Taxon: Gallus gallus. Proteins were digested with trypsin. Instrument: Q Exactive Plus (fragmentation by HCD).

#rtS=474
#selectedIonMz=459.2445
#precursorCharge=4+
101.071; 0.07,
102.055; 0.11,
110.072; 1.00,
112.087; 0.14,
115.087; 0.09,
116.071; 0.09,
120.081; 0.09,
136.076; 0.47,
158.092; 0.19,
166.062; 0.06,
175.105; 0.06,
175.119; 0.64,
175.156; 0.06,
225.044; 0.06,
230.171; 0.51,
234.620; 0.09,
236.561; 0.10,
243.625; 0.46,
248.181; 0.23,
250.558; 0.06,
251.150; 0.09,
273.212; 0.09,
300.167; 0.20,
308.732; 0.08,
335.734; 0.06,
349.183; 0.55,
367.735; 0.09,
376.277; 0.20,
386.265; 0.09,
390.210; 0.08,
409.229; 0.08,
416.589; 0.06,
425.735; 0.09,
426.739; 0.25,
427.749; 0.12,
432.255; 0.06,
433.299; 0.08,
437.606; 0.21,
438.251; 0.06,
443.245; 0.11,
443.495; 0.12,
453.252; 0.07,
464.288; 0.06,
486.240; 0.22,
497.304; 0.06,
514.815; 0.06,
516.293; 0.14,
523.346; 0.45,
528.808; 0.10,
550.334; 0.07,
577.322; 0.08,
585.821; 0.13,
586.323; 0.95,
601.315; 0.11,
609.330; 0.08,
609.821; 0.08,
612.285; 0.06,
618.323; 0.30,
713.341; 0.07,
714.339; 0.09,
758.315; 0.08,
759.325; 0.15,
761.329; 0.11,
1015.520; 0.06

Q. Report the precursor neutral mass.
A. Neutral mass: 1832.949 Da; formula: (m/z − 1.00728) × 4.

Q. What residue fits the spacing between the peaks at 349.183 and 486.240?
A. Delta = 137.057; match: histidine (H) (residue mass 137.059).

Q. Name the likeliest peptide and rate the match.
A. (tmt)-M(ox)K(tmt)EQEDLHSSR, 0.99

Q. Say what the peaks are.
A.
Q immonium	101.071
E immonium	102.055
H immonium	110.072
R-NH3 immonium	112.087
y1-NH3	158.092
y1	175.119
cleaved tag	230.171
y4-H2O 2+	234.620
y4 2+	243.625
y5 2+	300.167
y3	349.183
b2 2+	367.735
b3 2+	432.255
prec-CH4SO 4+	443.245
prec-CH4SO 4+ 13C	443.495
y4	486.240
b6 2+	618.323

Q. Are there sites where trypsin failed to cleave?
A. n = 1; after K2.